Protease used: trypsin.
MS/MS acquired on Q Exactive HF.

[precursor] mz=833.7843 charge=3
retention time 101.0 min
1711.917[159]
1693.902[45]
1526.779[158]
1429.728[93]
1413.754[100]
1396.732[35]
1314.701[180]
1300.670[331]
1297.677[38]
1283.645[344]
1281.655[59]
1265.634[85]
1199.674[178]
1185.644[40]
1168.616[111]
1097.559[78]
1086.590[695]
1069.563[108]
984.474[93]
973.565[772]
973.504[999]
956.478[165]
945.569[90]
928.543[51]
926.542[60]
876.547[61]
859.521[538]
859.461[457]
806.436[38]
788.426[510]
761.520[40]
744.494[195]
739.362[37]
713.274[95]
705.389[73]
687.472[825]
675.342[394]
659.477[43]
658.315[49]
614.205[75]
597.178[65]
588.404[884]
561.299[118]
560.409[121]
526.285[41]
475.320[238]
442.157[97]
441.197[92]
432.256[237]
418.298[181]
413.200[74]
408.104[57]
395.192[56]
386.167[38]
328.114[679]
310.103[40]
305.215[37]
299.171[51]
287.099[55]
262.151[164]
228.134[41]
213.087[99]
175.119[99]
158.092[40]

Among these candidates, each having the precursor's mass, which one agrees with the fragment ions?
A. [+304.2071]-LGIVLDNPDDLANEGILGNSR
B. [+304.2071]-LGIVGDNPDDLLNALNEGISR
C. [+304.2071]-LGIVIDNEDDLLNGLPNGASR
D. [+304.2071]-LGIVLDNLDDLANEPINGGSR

[+304.2071]-LGIVGDNPDDLLNALNEGISR, labeled B. Totals of matched b and y ions: 7 for A, 25 for B, 7 for C and 7 for D.

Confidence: 99%
Fragment ions:
| m/z | ion |
|---|---|
| 158.092 | y1-NH3+ |
| 175.119 | y1+ |
| 213.087 | internal PD |
| 228.134 | internal LN |
| 262.151 | y2+ |
| 287.099 | internal GDN |
| 299.171 | internal LNA |
| 305.215 | cleaved tag |
| 328.114 | internal PDD |
| 386.167 | internal VGDN |
| 418.298 | b1+ |
| 432.256 | y4+ |
| 441.197 | internal PDDL |
| 442.157 | internal DNPD |
| 475.320 | b2+ |
| 560.409 | a3+ |
| 561.299 | y5+ |
| 588.404 | b3+ |
| 658.315 | y6-NH3+ |
| 659.477 | a4+ |
| 675.342 | y6+ |
| 687.472 | b4+ |
| 744.494 | b5+ |
| 788.426 | y7+ |
| 859.461 | y8+ |
| 859.521 | b6+ |
| 945.569 | a7+ |
| 956.478 | y18++ |
| 973.504 | y9+ |
| 973.565 | b7+ |
| 1069.563 | y10-NH3+ |
| 1086.590 | y10+ |
| 1168.616 | b9-NH3+ |
| 1185.644 | b9+ |
| 1199.674 | y11+ |
| 1283.645 | b10-NH3+ |
| 1297.677 | y12-NH3+ |
| 1300.670 | b10+ |
| 1314.701 | y12+ |
| 1396.732 | b11-NH3+ |
| 1413.754 | b11+ |
| 1429.728 | y13+ |
| 1526.779 | y14+ |
| 1693.902 | b14-H2O+ |
| 1711.917 | b14+ |